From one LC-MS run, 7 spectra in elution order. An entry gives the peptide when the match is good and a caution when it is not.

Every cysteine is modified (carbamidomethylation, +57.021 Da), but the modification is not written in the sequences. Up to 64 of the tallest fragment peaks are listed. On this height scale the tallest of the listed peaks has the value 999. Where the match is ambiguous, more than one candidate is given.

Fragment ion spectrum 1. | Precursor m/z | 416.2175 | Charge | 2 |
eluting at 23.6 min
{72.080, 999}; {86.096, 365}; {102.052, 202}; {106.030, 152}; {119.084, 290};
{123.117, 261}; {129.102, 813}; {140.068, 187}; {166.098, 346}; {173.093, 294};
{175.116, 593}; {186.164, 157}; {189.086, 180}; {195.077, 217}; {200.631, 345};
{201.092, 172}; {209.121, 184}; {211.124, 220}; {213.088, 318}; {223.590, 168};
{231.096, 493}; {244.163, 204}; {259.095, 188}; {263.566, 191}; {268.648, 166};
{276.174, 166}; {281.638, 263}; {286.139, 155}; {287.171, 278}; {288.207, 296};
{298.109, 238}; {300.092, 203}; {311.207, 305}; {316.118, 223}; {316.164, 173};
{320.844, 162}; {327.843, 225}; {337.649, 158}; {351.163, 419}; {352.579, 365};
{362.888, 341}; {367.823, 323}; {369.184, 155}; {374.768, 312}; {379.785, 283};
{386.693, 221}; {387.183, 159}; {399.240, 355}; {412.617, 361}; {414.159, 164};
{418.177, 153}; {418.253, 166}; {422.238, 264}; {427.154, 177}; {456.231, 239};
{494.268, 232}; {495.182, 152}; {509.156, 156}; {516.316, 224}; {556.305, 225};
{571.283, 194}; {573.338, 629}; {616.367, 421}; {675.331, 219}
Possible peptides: not identified

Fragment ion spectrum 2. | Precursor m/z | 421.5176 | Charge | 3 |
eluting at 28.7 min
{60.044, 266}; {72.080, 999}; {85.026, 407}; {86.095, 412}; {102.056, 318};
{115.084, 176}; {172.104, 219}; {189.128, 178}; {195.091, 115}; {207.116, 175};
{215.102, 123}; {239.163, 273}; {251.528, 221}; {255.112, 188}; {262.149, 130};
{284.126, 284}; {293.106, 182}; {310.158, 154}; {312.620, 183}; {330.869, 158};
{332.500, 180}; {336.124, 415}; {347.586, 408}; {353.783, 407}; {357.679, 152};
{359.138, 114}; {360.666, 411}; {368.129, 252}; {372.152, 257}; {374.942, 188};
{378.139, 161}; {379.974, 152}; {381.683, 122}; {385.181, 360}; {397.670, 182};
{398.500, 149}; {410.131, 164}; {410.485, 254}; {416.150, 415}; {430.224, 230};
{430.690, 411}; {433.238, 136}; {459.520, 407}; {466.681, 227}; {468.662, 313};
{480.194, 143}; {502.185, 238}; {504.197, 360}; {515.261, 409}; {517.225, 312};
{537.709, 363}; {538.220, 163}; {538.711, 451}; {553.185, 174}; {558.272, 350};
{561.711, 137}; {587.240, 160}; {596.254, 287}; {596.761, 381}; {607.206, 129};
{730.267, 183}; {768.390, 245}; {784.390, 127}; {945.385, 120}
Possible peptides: not identified

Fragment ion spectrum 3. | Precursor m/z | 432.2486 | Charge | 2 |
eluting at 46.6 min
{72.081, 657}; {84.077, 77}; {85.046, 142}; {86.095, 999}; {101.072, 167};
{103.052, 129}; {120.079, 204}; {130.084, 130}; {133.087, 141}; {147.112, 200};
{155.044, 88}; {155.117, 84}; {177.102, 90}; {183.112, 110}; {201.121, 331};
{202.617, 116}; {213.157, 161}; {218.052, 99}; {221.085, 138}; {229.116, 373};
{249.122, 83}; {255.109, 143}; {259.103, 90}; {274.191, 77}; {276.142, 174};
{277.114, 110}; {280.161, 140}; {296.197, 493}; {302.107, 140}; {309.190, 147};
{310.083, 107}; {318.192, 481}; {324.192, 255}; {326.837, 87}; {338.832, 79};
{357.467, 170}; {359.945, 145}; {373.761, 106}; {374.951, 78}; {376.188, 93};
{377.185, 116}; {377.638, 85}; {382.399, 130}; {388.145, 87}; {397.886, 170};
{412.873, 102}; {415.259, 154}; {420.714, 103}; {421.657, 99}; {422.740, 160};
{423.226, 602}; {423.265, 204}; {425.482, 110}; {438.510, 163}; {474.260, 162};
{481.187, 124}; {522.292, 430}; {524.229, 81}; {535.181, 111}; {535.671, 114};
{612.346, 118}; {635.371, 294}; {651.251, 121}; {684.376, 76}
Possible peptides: unassigned

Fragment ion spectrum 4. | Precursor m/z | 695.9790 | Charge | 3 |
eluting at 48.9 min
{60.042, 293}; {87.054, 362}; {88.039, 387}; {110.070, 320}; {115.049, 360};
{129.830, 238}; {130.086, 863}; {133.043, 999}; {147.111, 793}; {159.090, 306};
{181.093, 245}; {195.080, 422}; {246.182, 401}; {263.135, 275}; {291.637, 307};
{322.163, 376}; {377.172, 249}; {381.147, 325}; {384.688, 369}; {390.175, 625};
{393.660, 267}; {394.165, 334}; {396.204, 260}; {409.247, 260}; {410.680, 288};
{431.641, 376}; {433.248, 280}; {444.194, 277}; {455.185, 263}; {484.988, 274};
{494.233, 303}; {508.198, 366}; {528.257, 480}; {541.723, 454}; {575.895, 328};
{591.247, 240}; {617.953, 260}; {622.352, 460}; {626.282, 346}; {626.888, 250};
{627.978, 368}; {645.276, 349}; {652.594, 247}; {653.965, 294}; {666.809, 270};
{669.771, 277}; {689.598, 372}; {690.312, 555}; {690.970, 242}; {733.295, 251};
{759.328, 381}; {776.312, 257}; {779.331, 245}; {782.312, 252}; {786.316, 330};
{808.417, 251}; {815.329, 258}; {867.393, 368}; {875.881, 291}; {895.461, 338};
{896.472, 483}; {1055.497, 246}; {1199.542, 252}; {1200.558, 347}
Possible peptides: {"STHSVNCTGSCSWNVYVK": 0.99}
Mods: only the fixed ones; Chemical formula: C87H132N26O30S2; Error: +5.2 ppm; Matched intensity: 40%; Protein's organism: Haloferax mediterranei
Labelled peaks:
{60.042, 293} [n/a]; {87.054, 362} [N immonium]; {88.039, 387} [n/a]; {110.070, 320} [H immonium]; {115.049, 360} [n/a];
{129.830, 238} [n/a]; {130.086, 863} [y1-NH3+]; {133.043, 999} [C(cam) immonium]; {147.111, 793} [y1+]; {159.090, 306} [W immonium];
{181.093, 245} [n/a]; {195.080, 422} [n/a]; {246.182, 401} [y2+]; {263.135, 275} [n/a]; {291.637, 307} [n/a];
{322.163, 376} [n/a]; {377.172, 249} [n/a]; {381.147, 325} [n/a]; {384.688, 369} [n/a]; {390.175, 625} [n/a];
{393.660, 267} [b7++]; {394.165, 334} [n/a]; {396.204, 260} [y6-NH3++]; {409.247, 260} [y3+]; {410.680, 288} [n/a];
{431.641, 376} [n/a]; {433.248, 280} [n/a]; {444.194, 277} [b8++]; {455.185, 263} [n/a]; {484.988, 274} [n/a];
{494.233, 303} [b5-H2O+]; {508.198, 366} [n/a]; {528.257, 480} [y8++]; {541.723, 454} [n/a]; {575.895, 328} [n/a];
{591.247, 240} [n/a]; {617.953, 260} [n/a]; {622.352, 460} [y5+]; {626.282, 346} [b6+]; {626.888, 250} [n/a];
{627.978, 368} [n/a]; {645.276, 349} [n/a]; {652.594, 247} [n/a]; {653.965, 294} [n/a]; {666.809, 270} [n/a];
{669.771, 277} [n/a]; {689.598, 372} [n/a]; {690.312, 555} [p-NH3+++]; {690.970, 242} [n/a]; {733.295, 251} [n/a];
{759.328, 381} [n/a]; {776.312, 257} [n/a]; {779.331, 245} [y13-NH3++]; {782.312, 252} [n/a]; {786.316, 330} [b7+];
{808.417, 251} [y6+]; {815.329, 258} [n/a]; {867.393, 368} [n/a]; {875.881, 291} [n/a]; {895.461, 338} [y7+];
{896.472, 483} [n/a]; {1055.497, 246} [y8+]; {1199.542, 252} [y10+]; {1200.558, 347} [n/a]

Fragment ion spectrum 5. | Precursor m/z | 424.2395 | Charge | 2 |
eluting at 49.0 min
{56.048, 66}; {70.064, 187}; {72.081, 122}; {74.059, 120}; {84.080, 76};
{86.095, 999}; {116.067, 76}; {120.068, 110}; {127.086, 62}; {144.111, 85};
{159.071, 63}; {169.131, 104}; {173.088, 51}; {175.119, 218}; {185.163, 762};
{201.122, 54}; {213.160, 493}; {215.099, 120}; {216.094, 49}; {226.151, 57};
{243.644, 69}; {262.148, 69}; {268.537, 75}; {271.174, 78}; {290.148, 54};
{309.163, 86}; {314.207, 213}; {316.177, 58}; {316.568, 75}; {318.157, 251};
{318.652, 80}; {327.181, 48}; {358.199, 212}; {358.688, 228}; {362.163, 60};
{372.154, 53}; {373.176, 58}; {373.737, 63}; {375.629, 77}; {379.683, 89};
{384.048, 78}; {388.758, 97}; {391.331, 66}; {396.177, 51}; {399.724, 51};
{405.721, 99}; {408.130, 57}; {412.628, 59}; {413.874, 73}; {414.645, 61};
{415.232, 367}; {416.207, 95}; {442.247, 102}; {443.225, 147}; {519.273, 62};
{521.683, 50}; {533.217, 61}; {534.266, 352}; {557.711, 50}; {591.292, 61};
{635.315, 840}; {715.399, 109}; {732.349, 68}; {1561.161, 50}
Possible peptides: unknown

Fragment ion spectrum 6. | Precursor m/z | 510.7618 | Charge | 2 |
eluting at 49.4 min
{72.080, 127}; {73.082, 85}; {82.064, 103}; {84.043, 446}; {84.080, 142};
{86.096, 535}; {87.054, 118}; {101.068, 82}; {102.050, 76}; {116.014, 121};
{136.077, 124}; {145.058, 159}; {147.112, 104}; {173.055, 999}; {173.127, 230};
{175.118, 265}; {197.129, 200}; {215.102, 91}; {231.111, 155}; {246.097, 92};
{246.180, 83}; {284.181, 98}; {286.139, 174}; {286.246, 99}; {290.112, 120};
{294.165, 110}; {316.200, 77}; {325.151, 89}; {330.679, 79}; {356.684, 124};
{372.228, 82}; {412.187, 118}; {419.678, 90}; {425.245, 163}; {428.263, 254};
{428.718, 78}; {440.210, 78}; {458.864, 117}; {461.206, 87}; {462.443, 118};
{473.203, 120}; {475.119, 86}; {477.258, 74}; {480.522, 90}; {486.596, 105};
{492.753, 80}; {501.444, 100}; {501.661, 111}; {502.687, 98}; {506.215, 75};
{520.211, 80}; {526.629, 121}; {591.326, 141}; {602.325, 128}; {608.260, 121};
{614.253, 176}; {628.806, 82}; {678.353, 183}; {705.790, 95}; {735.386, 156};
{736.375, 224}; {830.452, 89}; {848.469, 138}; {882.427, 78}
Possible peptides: unidentified

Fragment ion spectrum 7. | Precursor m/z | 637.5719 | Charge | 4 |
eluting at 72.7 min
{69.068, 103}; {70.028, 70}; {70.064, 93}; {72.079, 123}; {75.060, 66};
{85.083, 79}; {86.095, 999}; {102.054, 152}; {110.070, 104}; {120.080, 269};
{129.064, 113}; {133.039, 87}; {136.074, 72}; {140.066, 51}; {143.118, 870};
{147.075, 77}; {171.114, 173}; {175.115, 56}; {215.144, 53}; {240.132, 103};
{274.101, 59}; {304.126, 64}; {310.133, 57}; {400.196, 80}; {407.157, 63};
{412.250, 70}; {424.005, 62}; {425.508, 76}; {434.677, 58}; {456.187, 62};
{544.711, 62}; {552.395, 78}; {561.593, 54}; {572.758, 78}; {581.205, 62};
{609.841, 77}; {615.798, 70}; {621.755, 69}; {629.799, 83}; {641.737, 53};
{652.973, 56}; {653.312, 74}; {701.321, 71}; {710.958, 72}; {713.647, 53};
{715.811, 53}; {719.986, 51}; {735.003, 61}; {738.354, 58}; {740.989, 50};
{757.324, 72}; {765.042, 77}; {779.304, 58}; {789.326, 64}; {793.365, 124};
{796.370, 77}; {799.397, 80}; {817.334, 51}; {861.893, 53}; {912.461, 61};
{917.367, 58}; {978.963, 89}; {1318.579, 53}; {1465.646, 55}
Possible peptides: not identified

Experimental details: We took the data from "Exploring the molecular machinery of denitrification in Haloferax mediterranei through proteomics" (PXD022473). Sample organism: Haloferax mediterranei ATCC 33500. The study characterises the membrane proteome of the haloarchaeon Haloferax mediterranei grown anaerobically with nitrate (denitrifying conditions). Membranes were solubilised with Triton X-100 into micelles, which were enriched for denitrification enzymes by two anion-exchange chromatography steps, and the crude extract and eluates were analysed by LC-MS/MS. The sample: strain: R-4 (ATCC 33500); material: membrane fraction (detergent micelles); genotype: wild type; treatment: anaerobic with 50 mM nitrate (denitrifying); time: 6 days anaerobic incubation; medium: 20% salt water with 0.5% yeast extract; extract: Triton X-100 solubilised membrane proteins; method: reversed-phase peptide LC, positive ESI QTOF, Auto MS/MS. Digestion was done with trypsin. The peptide ions were fragmented by CID.